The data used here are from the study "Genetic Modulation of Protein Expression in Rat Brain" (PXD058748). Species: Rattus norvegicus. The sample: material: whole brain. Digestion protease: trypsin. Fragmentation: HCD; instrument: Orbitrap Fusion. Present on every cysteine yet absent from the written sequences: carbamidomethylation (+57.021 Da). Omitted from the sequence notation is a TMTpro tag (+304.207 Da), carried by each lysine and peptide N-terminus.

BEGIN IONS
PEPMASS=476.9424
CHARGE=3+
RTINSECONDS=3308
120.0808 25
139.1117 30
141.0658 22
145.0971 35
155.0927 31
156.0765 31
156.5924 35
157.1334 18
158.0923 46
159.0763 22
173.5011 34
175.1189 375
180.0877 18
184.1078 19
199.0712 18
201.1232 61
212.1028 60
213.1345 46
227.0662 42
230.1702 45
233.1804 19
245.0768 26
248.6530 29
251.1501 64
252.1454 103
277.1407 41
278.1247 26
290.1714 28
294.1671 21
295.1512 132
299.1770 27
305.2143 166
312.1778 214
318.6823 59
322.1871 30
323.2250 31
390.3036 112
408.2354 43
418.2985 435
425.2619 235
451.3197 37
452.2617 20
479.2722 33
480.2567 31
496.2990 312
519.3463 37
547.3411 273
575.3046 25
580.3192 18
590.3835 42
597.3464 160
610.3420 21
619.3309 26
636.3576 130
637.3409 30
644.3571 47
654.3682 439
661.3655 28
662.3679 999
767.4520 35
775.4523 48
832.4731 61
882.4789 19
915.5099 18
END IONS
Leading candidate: LEDLGTALHR - 99%
Calculated mass: 1427.8057 Da | Error: -0.2 ppm | Explained intensity: 85% | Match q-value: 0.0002 | Order not fixed by the main ion series: none
Fragment assignments: {"141.0658": "int(GT-H2O)", "156.5924": "y(2)²⁺", "158.0923": "y(1)-NH3", "159.0763": "int(GT)", "175.1189": "y(1)", "213.1345": "y(3)²⁺", "227.0662": "int(ED-H2O)", "245.0768": "int(ED)", "248.6530": "y(4)²⁺", "251.1501": "int(LH)", "290.1714": "y(5)-H2O²⁺", "294.1671": "y(2)-H2O", "295.1512": "y(2)-NH3", "299.1770": "y(5)²⁺", "305.2143": "cleaved tag", "312.1778": "y(2)", "318.6823": "y(6)-H2O²⁺", "322.1871": "int(ALH)", "390.3036": "a(1)", "408.2354": "y(3)-NH3", "418.2985": "b(1)", "425.2619": "y(3)", "479.2722": "y(4)-NH3", "496.2990": "y(4)", "519.3463": "a(2)", "547.3411": "b(2)", "580.3192": "y(5)-NH3", "597.3464": "y(5)", "636.3576": "y(6)-H2O", "637.3409": "y(6)-NH3", "644.3571": "b(3)-H2O", "654.3682": "y(6)", "662.3679": "b(3)", "767.4520": "y(7)", "775.4523": "b(4)", "832.4731": "b(5)", "882.4789": "y(8)", "915.5099": "b(6)-H2O"}